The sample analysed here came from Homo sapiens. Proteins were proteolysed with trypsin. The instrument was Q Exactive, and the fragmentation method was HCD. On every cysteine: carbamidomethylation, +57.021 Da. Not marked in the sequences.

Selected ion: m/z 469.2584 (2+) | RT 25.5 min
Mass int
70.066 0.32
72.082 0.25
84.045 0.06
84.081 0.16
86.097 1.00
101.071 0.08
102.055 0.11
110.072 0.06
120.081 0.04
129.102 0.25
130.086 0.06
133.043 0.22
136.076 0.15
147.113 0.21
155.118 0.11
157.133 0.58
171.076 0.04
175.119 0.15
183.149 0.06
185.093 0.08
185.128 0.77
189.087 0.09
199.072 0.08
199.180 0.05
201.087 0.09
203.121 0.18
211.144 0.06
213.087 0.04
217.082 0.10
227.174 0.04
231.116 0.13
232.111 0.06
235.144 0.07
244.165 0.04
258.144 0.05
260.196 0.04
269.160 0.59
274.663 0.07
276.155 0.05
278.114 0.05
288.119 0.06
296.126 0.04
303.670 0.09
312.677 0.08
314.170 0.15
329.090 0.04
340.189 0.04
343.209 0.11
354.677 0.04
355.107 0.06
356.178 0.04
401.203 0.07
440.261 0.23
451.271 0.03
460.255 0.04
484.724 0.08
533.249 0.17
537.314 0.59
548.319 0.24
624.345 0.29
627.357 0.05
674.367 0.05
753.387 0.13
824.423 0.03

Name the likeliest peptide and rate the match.
LAERFSSK 85% / another sequence or form 15%

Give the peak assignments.
L/I immonium 86.097
b2 185.128
a2 157.133
y5 624.345
y1-H2O 129.102
y1 147.113
K-NH3 immonium 84.081
b3 314.170
y6 753.387
E immonium 102.055
y5-H2O^2 303.670
y5^2 312.677
y1-NH3 130.086
E-H2O immonium 84.045
precursor-H2O^2 460.255
F immonium 120.081
y7 824.423

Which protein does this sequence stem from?
SLIT-ROBO Rho GTPase-activating protein 3 (SRGAP3, O43295), residues 70 to 77.

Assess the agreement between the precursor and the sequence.
The m/z calculates to 469.2587, so the error is -0.7 ppm.

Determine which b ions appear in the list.
b2 and b3.